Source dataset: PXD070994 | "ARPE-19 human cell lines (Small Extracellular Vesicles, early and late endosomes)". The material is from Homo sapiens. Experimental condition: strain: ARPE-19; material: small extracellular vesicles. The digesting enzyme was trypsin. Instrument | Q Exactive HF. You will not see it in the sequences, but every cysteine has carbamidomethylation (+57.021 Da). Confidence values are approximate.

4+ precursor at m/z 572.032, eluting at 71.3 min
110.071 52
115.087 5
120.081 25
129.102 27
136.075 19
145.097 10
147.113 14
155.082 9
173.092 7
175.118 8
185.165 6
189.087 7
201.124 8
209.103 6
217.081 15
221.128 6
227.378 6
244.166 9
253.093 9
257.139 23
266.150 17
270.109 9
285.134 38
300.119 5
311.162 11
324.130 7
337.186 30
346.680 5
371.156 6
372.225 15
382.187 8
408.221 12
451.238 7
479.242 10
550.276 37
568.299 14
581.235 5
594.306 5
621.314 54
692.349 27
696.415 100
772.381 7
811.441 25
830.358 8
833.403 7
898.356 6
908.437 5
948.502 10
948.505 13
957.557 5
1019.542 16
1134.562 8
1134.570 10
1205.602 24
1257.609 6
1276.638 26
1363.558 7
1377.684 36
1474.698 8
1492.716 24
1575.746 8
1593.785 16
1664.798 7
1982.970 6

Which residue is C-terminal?
Lysine (K)

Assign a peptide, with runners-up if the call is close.
HFPPAAATDTAADAHDPARPGAK (prob. 99%)

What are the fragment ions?
y1 at 147.11, y4 at 372.23, y7 at 696.42, y8 at 811.44, y9 at 948.50, y10 at 1019.54, y11 at 1134.56, y12 at 1205.60, y13 at 1276.64, y14 at 1377.68, y15 at 1492.72, y17 at 1664.80, b2 at 285.13, b3 at 382.19, b4 at 479.24, b5 at 550.28, b6 at 621.31, b6++ at 311.16, b7 at 692.35, b7++ at 346.68, y1-H2O at 129.10, y2-NH3 at 201.12, y16-H2O at 1575.75, y21-H2O at 1982.97, a2 at 257.14, internal-AT-CO at 145.10, internal-PG at 155.08, internal-AT at 173.09, internal-TD-CO at 189.09, internal-AH at 209.10, internal-TD at 217.08, internal-HD at 253.09, internal-PPA at 266.15, internal-DAH at 324.13, internal-PPAA at 337.19, internal-PPAAA at 408.22, immonium H at 110.07, immonium F at 120.08

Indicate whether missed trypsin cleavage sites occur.
Missed sites: 0.

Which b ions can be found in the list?
b2, b3, b4, b5, b6 and b7.

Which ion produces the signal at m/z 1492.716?
At m/z 1492.716 the ion is y15, which denotes the last 15 residues (DTAADAHDPARPGAK), charge 1+.